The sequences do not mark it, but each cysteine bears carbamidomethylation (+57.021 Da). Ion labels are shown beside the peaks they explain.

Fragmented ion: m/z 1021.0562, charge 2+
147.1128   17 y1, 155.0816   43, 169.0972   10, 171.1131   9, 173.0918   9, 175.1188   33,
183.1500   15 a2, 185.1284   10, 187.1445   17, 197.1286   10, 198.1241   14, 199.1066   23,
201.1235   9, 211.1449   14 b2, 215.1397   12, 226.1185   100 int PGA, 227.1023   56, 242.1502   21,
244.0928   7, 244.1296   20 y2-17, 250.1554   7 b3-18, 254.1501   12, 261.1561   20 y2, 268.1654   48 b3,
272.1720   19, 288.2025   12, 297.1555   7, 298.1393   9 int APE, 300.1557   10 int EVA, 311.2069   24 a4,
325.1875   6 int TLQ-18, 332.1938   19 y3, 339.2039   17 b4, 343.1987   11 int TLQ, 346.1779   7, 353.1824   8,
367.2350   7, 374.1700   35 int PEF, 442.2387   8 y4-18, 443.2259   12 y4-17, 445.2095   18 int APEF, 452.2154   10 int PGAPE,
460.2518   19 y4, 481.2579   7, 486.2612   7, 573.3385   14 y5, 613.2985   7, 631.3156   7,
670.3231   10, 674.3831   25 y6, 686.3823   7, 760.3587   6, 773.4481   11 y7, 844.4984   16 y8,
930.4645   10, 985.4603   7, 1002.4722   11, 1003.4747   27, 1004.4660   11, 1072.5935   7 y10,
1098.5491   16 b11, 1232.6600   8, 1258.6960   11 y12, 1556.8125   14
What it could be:
- LPGAPEFASVEVAVTLQANK | confident, 99%
Theoretical neutral mass: 2040.0892 Da
Precursor error: +4.3 ppm
Explained intensity: 52%
Protein: Uncharacterized protein (CHLRE_01g025400v5, A0A2K3E6E5)
Residues: 1698-1717
Species: Chlamydomonas reinhardtii
Precursor neutral mass: 2040.098 Da
Residues the ladder does not order: L1-P2, P5-A8, S9-V10

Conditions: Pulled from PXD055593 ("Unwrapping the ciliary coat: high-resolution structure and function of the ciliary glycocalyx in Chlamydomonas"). organism=Chlamydomonas reinhardtii. Conditions of this sample: strain: M32; genotype: wild type; material: isolated cilia. enzyme=trypsin. The measurements used Q Exactive HF as the mass spectrometer and HCD for fragmentation.